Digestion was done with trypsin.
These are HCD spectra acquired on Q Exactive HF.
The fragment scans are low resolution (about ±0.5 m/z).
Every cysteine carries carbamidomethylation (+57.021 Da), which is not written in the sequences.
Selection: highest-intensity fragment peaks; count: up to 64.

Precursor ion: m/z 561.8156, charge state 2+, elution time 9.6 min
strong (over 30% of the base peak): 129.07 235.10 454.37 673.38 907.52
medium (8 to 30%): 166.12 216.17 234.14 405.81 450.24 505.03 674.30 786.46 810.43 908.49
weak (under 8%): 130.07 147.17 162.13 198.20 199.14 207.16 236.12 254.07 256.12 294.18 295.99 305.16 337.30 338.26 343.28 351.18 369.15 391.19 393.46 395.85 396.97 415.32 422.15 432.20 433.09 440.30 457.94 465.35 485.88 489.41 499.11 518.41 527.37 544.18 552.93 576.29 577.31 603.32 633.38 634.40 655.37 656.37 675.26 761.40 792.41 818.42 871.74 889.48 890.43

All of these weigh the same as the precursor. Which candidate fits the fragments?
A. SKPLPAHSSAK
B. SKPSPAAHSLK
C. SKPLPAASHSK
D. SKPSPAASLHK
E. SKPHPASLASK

The answer is SKPHPASLASK, option E. Tally of matched b and y ions: 9 for A, 8 for B, 10 for C, 8 for D and 16 for E.

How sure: confident
Peak assignments: 129.07 y1-18, 147.17 y1, 198.20 b2-18, 216.17 b2, 234.14 y2, 305.16 y3, 405.81 y8^2, 422.15 a4, 432.20 b4-18, 450.24 b4, 454.37 y9^2, 576.29 y6, 655.37 y7-18, 673.38 y7, 674.30 y7 13C, 792.41 y8-18, 810.43 y8, 818.42 b8, 907.52 y9, 908.49 y9 13C